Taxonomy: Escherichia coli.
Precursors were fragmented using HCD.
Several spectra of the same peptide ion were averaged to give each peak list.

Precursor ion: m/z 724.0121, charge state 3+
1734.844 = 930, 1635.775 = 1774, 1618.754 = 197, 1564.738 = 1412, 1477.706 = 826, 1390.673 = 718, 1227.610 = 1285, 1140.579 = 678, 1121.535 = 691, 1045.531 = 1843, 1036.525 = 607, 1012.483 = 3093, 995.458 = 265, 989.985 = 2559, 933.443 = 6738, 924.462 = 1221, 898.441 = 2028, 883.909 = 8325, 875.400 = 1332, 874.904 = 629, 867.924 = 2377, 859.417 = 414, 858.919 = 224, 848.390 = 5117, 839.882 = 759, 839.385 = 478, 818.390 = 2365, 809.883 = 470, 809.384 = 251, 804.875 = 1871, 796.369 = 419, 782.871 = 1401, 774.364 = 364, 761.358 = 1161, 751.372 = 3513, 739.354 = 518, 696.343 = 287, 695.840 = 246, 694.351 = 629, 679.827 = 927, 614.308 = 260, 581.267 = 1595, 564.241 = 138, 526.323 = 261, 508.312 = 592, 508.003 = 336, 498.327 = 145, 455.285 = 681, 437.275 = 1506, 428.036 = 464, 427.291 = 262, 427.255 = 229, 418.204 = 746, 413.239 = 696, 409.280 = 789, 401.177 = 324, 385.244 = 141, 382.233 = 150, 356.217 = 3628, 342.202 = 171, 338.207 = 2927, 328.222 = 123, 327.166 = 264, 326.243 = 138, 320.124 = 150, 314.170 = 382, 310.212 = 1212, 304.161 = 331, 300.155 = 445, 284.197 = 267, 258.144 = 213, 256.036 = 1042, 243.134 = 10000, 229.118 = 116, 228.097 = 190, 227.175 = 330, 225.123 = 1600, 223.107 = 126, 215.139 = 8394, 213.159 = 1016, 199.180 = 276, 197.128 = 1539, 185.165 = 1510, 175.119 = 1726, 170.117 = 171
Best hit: ELIVAS[Phospho]SYSKNFGLYNER, probability 98%
PTMs: phosphorylation on S6
Monoisotopic mass: 2169.0144 Da
Share of listed intensity explained: 50%
Protein: Aspartate aminotransferase (aspC, P00509)
Protein positions: 237-254
Protein's organism: Escherichia coli
Residues the ladder does not order: E1-L2
Peak assignments: 175.119 y1, 185.165 internal IV-CO, 199.180 internal LI-CO, 213.159 internal IV, 215.139 a2, 225.123 b2-H2O, 227.175 internal LI, 243.134 b2, 284.197 internal IVA, 304.161 y2, 326.243 internal LIV, 328.222 a3, 338.207 b3-H2O, 356.217 b3, 401.177 y3-NH3, 418.204 y3, 427.291 a4, 437.275 b4-H2O, 455.285 b4, 498.327 a5, 508.312 b5-H2O, 526.323 b5, 564.241 y4-NH3, 581.267 y4, 614.308 y10 2+, 694.351 y5, 695.840 y11 2+, 696.343 y11 2+ M+1, 739.354 y12 2+, 751.372 y6, 809.384 y14-H3PO4 2+, 809.883 y14-H3PO4 2+ M+1, 858.919 y15-H3PO4 2+, 859.417 y15-H3PO4 2+ M+1, 898.441 y7, 995.458 y8-NH3, 1012.483 y8, 1140.579 y9, 1227.610 y10, 1390.673 y11, 1477.706 y12